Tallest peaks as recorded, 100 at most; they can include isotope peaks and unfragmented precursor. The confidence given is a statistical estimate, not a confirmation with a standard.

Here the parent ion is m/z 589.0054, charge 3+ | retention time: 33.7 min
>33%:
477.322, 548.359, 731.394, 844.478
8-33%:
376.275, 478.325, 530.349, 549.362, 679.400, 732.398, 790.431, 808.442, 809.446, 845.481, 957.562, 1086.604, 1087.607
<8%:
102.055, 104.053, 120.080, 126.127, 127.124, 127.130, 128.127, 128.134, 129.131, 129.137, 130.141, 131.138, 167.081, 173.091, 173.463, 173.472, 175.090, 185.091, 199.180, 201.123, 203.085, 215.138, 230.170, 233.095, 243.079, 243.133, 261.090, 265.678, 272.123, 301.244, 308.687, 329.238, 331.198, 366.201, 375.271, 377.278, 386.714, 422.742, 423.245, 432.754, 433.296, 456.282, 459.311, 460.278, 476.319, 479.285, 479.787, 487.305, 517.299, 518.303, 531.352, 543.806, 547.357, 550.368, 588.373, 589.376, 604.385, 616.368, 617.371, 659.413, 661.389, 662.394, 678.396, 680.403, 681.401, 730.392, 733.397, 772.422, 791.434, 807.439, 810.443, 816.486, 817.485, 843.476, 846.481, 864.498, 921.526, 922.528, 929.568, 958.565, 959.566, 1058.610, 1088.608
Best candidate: [+229.1629]-VMGVDLIEMATK[+229.1629] (confidence 99%)
Chemical formula: C72[13C]8H139N15[15N]2O22S2; Calculated monoisotopic mass: 1763.9931 Da; Error: +0.7 ppm; Explained intensity: 93%; Protein: Pyrimidine-specific carbamoyl phosphate synthase-aspartate carbamoyl transferase (CTHT_0032600, G0S583); Protein positions: 1293-1304; Organism: Chaetomium thermophilum; Measured neutral mass: 1763.994 Da; Order not shown by the fragments: none
Annotation: 731.394 -> b5, 844.478 -> b6, 477.322 -> y2, 548.359 -> y3, 845.481 -> b6 isotope, 732.398 -> b5 isotope, 679.400 -> y4, 808.442 -> y5, 376.275 -> y1, 1086.604 -> b8, 957.562 -> b7, 790.431 -> y5-H2O, 549.362 -> y3 isotope, 1087.607 -> b8 isotope, 478.325 -> y2 isotope, 530.349 -> y3-H2O, 809.446 -> y5 isotope, 616.368 -> b4, 846.481 -> b6 2nd isotope, 958.565 -> b7 isotope, 680.403 -> y4 isotope, 230.170 -> cleaved tag, 517.299 -> b3, 127.124 -> reporter, 104.053 -> immonium M, 733.397 -> b5 2nd isotope, 588.373 -> a4, 129.137 -> reporter, 127.130 -> reporter, 661.389 -> y4-H2O, 243.133 -> int IE, 126.127 -> reporter, 329.238 -> b1, 460.278 -> b2, 128.127 -> reporter, 131.138 -> reporter, 791.434 -> y5-H2O isotope, 377.278 -> y1 isotope, 130.141 -> reporter, 233.095 -> int EM-CO, 816.486 -> a6, 129.131 -> reporter, 128.134 -> reporter, 102.055 -> immonium E, 1088.608 -> b8 2nd isotope, 265.678 -> y3-H2O 2+, 810.443 -> y5 2nd isotope, 617.371 -> b4 isotope, 921.526 -> y6, 929.568 -> a7, 589.376 -> a4 isotope, 459.311 -> y2-H2O, 175.090 -> int MA-CO, 331.198 -> y4-H2O 2+, 261.090 -> int EM, 215.138 -> int IE-CO, 518.303 -> b3 isotope, 959.566 -> b7 2nd isotope, 662.394 -> y4-H2O isotope, 681.401 -> y4 2nd isotope, 203.085 -> int MA, 531.352 -> y3-H2O isotope, 272.123 -> int GVD, 550.368 -> y3 2nd isotope, 1058.610 -> a8, 173.091 -> int AT, 817.485 -> a6 isotope, 301.244 -> a1, 922.528 -> y6 isotope, 243.079 -> int EM-H2O

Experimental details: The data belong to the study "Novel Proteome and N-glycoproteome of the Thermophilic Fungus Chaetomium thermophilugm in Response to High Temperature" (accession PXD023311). Source organism: Thermochaetoides thermophila. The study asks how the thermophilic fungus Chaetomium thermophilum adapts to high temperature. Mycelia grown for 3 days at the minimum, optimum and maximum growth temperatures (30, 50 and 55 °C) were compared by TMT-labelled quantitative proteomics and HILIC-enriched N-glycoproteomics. Experimental condition: strain: CGMCC 3.17990; material: mycelium; medium: CCM medium; time: 3 days growth; temperature: 30, 50 and 55 °C mixed in one TMT set; fraction: 10. The digesting enzyme was trypsin. Acquisition: HCD on Q Exactive Plus.